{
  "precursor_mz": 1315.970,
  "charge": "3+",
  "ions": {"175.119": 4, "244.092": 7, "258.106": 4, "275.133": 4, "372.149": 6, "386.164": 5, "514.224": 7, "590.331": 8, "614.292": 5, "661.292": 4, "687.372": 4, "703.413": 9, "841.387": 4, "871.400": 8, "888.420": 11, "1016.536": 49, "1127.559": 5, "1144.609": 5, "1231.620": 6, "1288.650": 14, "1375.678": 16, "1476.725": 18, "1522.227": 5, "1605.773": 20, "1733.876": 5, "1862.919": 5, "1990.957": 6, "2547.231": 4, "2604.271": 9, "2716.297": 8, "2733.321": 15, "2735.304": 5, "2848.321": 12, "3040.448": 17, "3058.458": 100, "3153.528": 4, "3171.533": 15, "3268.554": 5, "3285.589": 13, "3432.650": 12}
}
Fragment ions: 175.119 (y1 +R); 590.331 (y6); 703.413 (y7 +L); 1016.536 (y10 +PSE); 1144.609 (y11 +Q); 1231.620 (y12 +S); 1288.650 (y13 +G); 1375.678 (y14 +S); 1476.725 (y15 +T); 1605.773 (y16 +E); 1733.876 (y17 +K); 1990.957 (y19 +EQ); 2547.231 (y24); 2604.271 (y25 +G); 2733.321 (y26 +E); 2848.321 (y27 +D); 3058.458 (y29 +PI); 3171.533 (y30 +L); 3285.589 (y31 +N); 3432.650 (y32 +F); 258.106 (b3 +AAD); 386.164 (b4 +Q); 514.224 (b5 +Q); 661.292 (b6 +F); 888.420 (b8 +NL); 1127.559 (y11-NH3); 2716.297 (y26-NH3); 3040.448 (y29-H2O); 3153.528 (y30-H2O); 3268.554 (y31-NH3); 871.400 (b8-NH3); 244.092 (internal-DQ); 372.149 (internal-DQQ)
Possible peptides: {"AADQQFNLPIDEGSLENLEQKETSGSQPSELSSGIAR": "high"}
Molecular formula: C165H265N47O65; Calculated mass: 3944.8876 Da; Matched intensity: 93%; Bond coverage: 22 of 36; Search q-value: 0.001; Measured neutral mass: 3944.888 Da

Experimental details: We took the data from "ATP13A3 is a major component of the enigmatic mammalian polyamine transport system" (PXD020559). The sample derives from Cricetulus griseus. Recorded for this sample: strain: CHO cells; material: cells; extract: membrane fraction. Digested with trypsin. Instrument | Q Exactive HF. Processing: isotope clusters collapsed and converted to charge 1; other peaks left as measured.